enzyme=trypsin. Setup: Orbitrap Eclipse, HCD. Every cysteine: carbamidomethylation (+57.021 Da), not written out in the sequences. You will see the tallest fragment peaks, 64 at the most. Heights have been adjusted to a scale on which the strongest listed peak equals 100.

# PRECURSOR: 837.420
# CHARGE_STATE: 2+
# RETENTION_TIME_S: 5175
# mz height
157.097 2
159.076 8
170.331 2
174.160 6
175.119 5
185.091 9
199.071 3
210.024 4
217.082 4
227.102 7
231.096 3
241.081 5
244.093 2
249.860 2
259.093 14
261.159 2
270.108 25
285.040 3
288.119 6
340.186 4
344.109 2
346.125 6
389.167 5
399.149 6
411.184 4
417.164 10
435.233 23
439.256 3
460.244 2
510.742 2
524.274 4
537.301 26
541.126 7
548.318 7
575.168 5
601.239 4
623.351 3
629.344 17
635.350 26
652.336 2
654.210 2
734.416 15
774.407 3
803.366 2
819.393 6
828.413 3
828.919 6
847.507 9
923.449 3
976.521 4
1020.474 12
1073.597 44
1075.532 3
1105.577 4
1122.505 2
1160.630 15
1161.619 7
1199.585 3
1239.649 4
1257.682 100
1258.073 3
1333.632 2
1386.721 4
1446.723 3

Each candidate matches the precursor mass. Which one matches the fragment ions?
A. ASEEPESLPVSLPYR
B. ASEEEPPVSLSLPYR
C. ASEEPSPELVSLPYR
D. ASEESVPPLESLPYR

C, ASEEPSPELVSLPYR.

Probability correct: 0.99
Peak annotations: 157.097 int. PS-CO, 159.076 b2, 175.119 y1, 185.091 int. PS, 199.071 int. SE-H2O, 217.082 int. SE, 227.102 int. EP, 231.096 int. EE-CO, 241.081 int. EE-H2O, 259.093 int. EE, 270.108 b3-H2O, 288.119 b3, 340.186 int. PEL, 346.125 int. SEE, 389.167 a4, 399.149 b4-H2O, 411.184 int. EPSP, 417.164 b4, 435.233 y3, 439.256 int. PELV, 524.274 int. PSPEL, 537.301 y9++, 548.318 y4, 601.239 b6, 629.344 y11++, 635.350 y5, 734.416 y6, 828.413 precursor-H2O++, 828.919 precursor-H2O++ M+1, 847.507 y7, 1073.597 y9, 1160.630 y10, 1257.682 y11, 1386.721 y12